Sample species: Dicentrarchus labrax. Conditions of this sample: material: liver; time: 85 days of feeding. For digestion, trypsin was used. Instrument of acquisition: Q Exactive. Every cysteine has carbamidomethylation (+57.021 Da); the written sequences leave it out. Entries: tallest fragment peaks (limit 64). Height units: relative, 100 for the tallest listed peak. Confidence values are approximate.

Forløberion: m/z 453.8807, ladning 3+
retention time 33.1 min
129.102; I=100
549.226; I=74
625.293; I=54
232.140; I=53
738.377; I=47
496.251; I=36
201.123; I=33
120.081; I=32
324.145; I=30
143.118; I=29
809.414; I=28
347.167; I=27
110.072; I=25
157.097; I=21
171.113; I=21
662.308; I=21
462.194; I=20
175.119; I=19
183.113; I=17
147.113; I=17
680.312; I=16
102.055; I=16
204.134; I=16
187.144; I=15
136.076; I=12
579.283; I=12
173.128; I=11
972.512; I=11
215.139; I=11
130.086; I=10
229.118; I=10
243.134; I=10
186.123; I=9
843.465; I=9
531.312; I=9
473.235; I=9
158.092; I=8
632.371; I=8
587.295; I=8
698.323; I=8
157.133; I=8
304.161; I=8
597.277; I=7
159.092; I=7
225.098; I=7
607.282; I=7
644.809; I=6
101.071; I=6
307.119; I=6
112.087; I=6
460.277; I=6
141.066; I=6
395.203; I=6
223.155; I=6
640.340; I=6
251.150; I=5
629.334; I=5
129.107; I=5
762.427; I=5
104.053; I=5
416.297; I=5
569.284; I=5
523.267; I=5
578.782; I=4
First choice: WHSSVTISDDGR [99%]
Mods: none | Formula: C57H86N18O21 | Calculated mass: 1358.6215 Da | Taxon: Dicentrarchus labrax | Observed mass: 1358.620 Da
Matched peaks:
- y5, 549.23
- y2, 232.14
- b2, 324.15
- y3, 347.17
- imm(H), 110.07
- y6, 662.31
- y4, 462.19
- y1, 175.12
- b6-H2O, 680.31
- y1-NH3, 158.09
- b6, 698.32
- b5, 597.28
- imm(W), 159.09
- imm(R-NH3), 112.09
- a5, 569.28
Likely interfering peptide: VAIETGYR/2 at m/z 454.75, with b2 171.11, y3 395.20, y4 496.25, y5 625.29, y6 738.38, y7 809.41